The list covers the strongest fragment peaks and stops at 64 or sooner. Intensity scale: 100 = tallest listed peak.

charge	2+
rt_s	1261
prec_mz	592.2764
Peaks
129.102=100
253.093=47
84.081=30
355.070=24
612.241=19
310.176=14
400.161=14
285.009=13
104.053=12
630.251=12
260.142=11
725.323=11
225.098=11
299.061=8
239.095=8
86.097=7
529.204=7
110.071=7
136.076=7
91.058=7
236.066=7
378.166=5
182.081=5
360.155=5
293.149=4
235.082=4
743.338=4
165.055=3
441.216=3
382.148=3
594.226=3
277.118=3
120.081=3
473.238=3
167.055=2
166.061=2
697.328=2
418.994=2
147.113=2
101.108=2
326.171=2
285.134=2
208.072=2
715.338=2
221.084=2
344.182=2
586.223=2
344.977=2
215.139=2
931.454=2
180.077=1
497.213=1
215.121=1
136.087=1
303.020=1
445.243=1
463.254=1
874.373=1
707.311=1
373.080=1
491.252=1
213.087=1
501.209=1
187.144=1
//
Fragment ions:
m/z 253.093: b2
m/z 84.081: imm. K-NH3
m/z 612.241: b5-H2O
m/z 310.176: y2
m/z 400.161: b3
m/z 104.053: imm. M
m/z 630.251: b5
m/z 260.142: internal MK
m/z 725.323: b6-H2O
m/z 225.098: a2
m/z 86.097: imm. L/I
m/z 529.204: b4
m/z 110.071: imm. H
m/z 136.076: imm. Y
m/z 378.166: internal FET
m/z 182.081: y1
m/z 360.155: internal FET-H2O
m/z 293.149: y2-NH3
m/z 235.082: b2-H2O
m/z 743.338: b6
m/z 441.216: y3
m/z 382.148: b3-H2O
m/z 277.118: internal FE
m/z 120.081: imm. F
m/z 101.108: imm. K
m/z 326.171: internal ETI-H2O
m/z 285.134: internal HF
m/z 715.338: a6
m/z 344.182: internal ETI
m/z 215.139: internal TI
m/z 931.454: y7
m/z 874.373: b7
m/z 491.252: internal FETI
m/z 501.209: a4
m/z 187.144: internal TI-CO
Sequence: DHFETIMKY
Confidence in the match: 99%
Mass error: +0.3 ppm
Intensity explained: 56%
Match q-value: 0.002
Protein's organism: Homo sapiens
Measured neutral mass: 1182.538 Da
Order not shown by the fragments: D1-H2

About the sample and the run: The sample under study is from Homo sapiens. Conditions of this sample: material: kidney tumour tissue; clinical group: renal cell carcinoma; extract: HLA class I immunopeptides (W6/32 immunoprecipitation); fraction: 3. Note that the peptides were measured with no protease digestion. The spectra were recorded on Q Exactive HF.